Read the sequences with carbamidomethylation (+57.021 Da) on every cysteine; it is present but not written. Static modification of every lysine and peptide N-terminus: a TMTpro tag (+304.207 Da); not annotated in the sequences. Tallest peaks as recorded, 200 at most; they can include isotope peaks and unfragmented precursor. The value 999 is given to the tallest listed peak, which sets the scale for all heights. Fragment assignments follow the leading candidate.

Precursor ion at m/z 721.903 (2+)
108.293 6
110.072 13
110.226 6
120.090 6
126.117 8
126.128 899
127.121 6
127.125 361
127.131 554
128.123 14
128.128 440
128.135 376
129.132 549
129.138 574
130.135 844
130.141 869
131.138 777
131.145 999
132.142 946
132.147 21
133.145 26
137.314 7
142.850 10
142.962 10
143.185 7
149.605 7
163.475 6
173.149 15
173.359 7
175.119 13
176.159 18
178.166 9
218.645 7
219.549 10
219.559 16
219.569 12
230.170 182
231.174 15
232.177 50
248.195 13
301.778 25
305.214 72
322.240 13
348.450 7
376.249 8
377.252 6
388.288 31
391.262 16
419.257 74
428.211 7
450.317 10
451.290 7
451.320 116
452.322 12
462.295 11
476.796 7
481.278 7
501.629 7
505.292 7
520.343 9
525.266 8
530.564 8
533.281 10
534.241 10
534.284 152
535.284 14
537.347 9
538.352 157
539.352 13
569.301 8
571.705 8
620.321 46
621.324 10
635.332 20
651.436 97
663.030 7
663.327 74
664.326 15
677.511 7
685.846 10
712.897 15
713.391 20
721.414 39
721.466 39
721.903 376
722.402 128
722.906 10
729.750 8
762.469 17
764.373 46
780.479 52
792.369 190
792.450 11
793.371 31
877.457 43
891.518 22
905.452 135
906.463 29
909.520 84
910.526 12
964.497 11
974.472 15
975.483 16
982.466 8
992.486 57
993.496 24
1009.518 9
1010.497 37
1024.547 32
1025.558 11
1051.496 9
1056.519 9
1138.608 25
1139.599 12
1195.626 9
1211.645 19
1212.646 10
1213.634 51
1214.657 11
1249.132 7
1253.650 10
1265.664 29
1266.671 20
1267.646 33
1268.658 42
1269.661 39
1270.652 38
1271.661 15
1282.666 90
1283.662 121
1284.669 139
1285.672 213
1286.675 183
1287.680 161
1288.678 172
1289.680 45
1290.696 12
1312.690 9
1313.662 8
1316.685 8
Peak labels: 126.117: reporter ion | 126.128: reporter ion | 127.121: reporter ion | 127.125: reporter ion | 127.131: reporter ion | 128.123: reporter ion | 128.128: reporter ion | 128.135: reporter ion | 129.132: reporter ion | 129.138: reporter ion | 130.135: reporter ion | 130.141: reporter ion | 131.138: reporter ion | 131.145: reporter ion | 132.142: reporter ion | 132.147: reporter ion | 133.145: reporter ion | 305.214: whole tag | 391.262: a(1) | 419.257: b(1) | 451.320: y(1) | 452.322: y(1) M+1 | 520.343: y(2)-18 | 534.284: b(2) | 535.284: b(2) M+1 | 538.352: y(2) | 539.352: y(2) M+1 | 635.332: a(3) | 651.436: y(3) | 663.327: b(3) | 664.326: b(3) M+1 | 712.897: p-18^2 | 713.391: p-17^2 | 721.903: p^2 | 722.402: p^2 M+1 | 722.906: p^2 M+2 | 762.469: y(4)-18 | 764.373: a(4) | 780.479: y(4) | 792.369: b(4) | 793.371: b(4) M+1 | 877.457: a(5) | 891.518: y(5)-18 | 905.452: b(5) | 906.463: b(5) M+1 | 909.520: y(5) | 910.526: y(5) M+1 | 964.497: a(6) | 974.472: b(6)-18 | 975.483: b(6)-18 M+1 | 992.486: b(6) | 993.496: b(6) M+1 | 1024.547: y(6) | 1025.558: y(6) M+1
First choice: NDEELSK
Conf.: 0.99
PTMs: only the fixed ones
Formula: C49[13C]14H105N11[15N]4O22
Calculated monoisotopic mass: 1441.7910 Da
Intensity explained: 81%
Backbone bonds with an ion: 6 of 6
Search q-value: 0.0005
Measured neutral mass: 1441.791 Da
Order taken from the database: none

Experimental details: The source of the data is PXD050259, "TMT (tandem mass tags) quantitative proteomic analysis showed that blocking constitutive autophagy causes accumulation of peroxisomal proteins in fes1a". The sample comes from Arabidopsis thaliana. Sample details: material: seedlings; medium: MS solid medium. The digest was prepared with trypsin. MS/MS on Q Exactive HF, fragmentation by HCD.